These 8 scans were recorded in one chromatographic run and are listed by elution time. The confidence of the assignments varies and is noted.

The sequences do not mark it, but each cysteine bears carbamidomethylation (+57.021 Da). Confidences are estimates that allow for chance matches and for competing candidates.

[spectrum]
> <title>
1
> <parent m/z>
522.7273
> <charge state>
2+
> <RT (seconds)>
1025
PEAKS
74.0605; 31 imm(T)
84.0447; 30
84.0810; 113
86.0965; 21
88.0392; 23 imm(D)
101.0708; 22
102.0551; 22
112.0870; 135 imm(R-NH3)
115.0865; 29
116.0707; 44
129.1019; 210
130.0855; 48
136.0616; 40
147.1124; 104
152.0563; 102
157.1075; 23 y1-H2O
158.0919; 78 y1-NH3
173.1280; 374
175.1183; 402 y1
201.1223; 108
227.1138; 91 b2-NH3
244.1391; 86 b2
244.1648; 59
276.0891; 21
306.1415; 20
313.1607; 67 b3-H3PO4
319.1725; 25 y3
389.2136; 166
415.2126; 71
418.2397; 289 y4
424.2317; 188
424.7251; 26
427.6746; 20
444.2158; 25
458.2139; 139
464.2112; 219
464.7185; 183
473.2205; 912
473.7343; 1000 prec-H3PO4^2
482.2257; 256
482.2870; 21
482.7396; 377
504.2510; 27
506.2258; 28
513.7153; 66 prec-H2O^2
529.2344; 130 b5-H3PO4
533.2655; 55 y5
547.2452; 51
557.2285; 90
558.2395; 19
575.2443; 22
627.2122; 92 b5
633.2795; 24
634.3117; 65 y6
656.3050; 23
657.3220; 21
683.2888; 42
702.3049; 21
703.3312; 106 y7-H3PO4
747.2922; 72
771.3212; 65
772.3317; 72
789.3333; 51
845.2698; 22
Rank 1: SRS[Phospho]TDVGSR
Assignment confidence: 98%
Molecular formula: C36H66N15O19P
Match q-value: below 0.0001
Protein match: Centrosomal protein of 170 kDa (CEP170, H9G2K0)
Residues whose order the peaks leave open: S1-R2, G7-S8

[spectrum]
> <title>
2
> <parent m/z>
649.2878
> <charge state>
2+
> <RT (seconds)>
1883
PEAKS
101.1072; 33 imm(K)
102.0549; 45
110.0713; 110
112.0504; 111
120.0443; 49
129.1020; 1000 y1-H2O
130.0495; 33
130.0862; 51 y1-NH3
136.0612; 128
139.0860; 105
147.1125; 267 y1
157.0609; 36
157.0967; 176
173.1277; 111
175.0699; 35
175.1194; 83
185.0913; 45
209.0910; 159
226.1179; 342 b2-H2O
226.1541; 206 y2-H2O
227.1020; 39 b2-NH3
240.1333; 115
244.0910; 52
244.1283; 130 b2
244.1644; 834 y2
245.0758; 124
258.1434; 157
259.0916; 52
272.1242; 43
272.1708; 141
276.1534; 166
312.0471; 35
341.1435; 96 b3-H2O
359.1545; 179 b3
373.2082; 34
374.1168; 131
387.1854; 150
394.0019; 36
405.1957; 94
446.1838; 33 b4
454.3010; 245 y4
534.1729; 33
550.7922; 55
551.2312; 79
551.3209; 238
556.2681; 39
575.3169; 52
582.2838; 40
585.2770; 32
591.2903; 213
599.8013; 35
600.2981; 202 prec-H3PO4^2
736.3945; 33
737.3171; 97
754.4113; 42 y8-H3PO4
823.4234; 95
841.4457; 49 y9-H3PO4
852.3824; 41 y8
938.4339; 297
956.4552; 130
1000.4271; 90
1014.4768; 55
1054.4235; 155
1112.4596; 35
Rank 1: DKDSGSSS[Phospho]PLPK
Assignment confidence: 65%
Next best: DKDSGS[Phospho]SSPLPK (prob. 20%); DKDSGSS[Phospho]SPLPK (prob. 15%)

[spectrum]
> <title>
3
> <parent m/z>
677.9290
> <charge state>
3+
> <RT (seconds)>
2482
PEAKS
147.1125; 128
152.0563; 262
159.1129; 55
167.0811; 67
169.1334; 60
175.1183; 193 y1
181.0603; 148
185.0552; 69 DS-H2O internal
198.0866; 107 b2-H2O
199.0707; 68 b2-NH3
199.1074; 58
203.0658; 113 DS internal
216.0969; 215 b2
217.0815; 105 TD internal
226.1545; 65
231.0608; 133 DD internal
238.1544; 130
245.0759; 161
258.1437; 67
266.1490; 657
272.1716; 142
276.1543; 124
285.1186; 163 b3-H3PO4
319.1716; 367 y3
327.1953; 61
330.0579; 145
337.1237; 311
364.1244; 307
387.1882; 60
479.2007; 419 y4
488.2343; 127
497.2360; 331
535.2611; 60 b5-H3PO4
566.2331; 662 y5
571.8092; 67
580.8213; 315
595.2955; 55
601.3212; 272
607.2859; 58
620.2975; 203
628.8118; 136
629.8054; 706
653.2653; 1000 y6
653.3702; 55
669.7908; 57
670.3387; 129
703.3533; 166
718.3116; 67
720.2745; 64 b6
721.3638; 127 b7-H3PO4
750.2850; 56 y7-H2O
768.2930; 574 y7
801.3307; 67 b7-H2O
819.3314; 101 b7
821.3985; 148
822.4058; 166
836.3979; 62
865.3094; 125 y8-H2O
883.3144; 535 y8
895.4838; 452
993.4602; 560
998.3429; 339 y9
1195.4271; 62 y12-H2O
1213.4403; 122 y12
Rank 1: SQS[Phospho]LHSVGGTDDDSSCGSR
Assignment confidence: 98%
Molecular formula: C73H119N26O38PS
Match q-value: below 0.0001
Residues whose order the peaks leave open: S1-Q2, S3-S6, G8-T10, G17-S18

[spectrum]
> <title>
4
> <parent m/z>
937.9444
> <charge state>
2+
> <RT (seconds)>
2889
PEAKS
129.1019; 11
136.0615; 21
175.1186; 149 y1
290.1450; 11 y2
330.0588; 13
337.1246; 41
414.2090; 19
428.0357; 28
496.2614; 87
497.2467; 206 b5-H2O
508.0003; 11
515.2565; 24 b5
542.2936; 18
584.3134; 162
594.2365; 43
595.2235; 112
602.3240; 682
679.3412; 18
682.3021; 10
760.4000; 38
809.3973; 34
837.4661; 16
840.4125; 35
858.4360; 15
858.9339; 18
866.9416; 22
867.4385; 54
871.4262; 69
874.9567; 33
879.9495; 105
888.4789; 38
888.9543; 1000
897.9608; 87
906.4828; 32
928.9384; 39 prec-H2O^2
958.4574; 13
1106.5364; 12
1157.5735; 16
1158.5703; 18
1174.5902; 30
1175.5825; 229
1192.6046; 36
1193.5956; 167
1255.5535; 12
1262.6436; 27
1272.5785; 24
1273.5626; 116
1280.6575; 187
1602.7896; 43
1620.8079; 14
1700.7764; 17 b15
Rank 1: GNTNKFYMLDSRSADR
Assignment confidence: 90%
Molecular formula: C78H123N25O27S
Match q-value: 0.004
Residues whose order the peaks leave open: G1-K5, F6-A14

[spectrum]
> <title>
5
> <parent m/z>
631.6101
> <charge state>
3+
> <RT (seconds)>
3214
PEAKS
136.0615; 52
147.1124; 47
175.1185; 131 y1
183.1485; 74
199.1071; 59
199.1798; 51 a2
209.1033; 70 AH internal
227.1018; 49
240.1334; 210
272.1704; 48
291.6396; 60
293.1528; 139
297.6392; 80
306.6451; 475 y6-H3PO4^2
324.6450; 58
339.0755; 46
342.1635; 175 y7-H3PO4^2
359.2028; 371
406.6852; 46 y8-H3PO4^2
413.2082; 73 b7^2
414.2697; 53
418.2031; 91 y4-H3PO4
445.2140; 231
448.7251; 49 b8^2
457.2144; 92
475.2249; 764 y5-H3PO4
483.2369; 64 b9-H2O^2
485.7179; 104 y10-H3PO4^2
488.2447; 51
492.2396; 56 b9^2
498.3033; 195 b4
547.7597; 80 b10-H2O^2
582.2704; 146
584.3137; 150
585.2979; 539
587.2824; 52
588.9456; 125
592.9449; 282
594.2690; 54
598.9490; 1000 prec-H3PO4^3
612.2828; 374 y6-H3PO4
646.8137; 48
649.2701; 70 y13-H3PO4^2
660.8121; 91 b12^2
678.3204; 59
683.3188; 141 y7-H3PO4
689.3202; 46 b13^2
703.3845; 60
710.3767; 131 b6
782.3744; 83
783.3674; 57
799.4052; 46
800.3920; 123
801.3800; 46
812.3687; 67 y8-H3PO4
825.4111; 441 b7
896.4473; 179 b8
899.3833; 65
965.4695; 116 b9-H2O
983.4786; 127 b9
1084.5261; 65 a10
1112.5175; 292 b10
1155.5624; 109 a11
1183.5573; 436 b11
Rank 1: LLRDPDDASEAHGSSS[Phospho]R
Assignment confidence: 40%
Next best: LLRDPDDASEAHGS[Phospho]SSR (prob. 35%); LLRDPDDASEAHGSS[Phospho]SR (prob. 20%)

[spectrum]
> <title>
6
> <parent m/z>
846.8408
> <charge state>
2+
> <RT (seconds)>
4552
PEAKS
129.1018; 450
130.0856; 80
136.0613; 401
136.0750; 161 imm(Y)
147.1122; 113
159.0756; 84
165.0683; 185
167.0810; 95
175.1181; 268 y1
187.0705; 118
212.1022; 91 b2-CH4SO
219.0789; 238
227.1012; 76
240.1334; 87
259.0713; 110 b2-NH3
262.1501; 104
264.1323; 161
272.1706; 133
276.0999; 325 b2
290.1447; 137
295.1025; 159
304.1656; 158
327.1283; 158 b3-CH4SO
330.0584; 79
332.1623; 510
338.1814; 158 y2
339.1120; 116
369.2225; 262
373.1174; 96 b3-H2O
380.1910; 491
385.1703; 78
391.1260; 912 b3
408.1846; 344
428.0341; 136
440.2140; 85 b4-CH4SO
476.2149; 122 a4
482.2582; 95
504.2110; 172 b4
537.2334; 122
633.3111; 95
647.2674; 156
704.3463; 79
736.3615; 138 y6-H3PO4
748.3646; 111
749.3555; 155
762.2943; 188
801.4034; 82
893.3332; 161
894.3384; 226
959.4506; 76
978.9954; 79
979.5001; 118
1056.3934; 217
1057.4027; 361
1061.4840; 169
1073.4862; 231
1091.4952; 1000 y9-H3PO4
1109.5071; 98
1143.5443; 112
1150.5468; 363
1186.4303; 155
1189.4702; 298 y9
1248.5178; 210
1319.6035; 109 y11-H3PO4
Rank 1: M[Oxidation]QDLPEES[Phospho]SLEYR
Assignment confidence: 55%
Next best: M[Oxidation]QDLPEESS[Phospho]LEYR (prob. 35%)

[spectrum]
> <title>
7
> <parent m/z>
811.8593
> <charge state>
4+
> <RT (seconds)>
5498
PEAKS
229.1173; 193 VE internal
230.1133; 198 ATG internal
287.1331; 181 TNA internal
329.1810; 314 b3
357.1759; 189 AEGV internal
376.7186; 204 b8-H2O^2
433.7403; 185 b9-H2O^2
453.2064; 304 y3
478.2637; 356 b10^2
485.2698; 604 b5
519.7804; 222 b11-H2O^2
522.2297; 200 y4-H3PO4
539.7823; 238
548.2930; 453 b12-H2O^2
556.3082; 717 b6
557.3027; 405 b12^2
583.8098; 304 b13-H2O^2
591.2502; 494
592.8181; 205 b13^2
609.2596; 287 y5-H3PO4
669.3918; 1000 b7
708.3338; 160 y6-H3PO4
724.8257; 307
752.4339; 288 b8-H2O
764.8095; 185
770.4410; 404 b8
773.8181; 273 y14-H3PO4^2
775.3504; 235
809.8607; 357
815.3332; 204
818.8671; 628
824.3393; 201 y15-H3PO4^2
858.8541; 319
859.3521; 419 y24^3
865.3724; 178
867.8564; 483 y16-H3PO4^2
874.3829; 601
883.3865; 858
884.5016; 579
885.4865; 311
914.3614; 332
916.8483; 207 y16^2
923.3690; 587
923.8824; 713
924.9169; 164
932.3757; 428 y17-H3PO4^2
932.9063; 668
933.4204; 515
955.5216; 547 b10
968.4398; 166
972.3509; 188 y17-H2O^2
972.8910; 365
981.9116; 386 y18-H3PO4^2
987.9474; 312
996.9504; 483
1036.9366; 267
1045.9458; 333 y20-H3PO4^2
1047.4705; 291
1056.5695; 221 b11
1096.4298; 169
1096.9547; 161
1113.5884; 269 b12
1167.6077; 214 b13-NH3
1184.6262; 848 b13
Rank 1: KAEGVALTNATGAVESTSQAGDRGS[Phospho]VSS[Phospho]YDR
Assignment confidence: 45%
Next best: KAEGVALTNATGAVESTS[Phospho]QAGDRGSVSS[Phospho]YDR (prob. 40%); KAEGVALTNATGAVESTSQAGDRGS[Phospho]VS[Phospho]SYDR (prob. 5%); KAEGVALTNATGAVESTS[Phospho]QAGDRGSVS[Phospho]SYDR (prob. 5%)
Protein match: Protein kinase C and casein kinase substrate in neurons protein 1 (PACSIN1, G7MRS0)

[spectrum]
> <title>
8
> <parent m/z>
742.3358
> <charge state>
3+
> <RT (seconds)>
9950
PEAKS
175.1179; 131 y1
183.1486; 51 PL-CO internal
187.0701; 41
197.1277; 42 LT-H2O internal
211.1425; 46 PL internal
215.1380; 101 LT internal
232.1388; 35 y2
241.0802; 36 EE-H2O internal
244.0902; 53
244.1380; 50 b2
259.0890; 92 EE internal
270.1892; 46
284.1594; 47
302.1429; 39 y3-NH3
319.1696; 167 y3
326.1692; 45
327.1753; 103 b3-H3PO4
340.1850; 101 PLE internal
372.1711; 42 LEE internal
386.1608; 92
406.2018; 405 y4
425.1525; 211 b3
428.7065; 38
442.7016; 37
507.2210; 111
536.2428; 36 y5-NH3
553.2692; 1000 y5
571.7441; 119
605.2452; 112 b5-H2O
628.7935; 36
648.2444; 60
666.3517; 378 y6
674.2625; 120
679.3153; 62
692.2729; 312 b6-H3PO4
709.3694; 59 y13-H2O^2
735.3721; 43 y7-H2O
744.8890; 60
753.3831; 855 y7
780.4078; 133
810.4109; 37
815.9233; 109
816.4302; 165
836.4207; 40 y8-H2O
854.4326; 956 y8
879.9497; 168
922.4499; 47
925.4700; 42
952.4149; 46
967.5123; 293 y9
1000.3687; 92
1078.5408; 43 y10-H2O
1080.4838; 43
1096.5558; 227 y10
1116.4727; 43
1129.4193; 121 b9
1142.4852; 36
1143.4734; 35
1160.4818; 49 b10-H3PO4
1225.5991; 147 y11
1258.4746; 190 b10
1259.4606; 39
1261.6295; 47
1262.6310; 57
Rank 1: SRT[Phospho]PTS[Phospho]PLEELTSLFSSGR
Assignment confidence: 65%
Next best: SRT[Phospho]PT[Phospho]SPLEELTSLFSSGR (prob. 25%); S[Phospho]RTPTS[Phospho]PLEELTSLFSSGR (prob. 5%)
Protein match: Neuronal tyrosine-phosphorylated phosphoinositide-3-kinase adaptor 2 (NYAP2, A0A1D5QY88)

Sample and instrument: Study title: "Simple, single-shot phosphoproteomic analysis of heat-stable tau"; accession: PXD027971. Species in the dataset: Macaca mulatta and Rattus norvegicus. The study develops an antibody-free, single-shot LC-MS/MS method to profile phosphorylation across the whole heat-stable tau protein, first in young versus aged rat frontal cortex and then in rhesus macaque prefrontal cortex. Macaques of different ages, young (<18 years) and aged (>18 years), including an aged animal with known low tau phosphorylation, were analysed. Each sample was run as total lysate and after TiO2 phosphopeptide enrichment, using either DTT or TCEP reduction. Experimental condition: material: dorsolateral prefrontal cortex; time: 25.3 years of age; age group: aged; extract: heat-stable fraction, TiO2 phosphopeptide enrichment. The peptides come from proteins digested with trypsin. Mass spectrometer used: Q Exactive.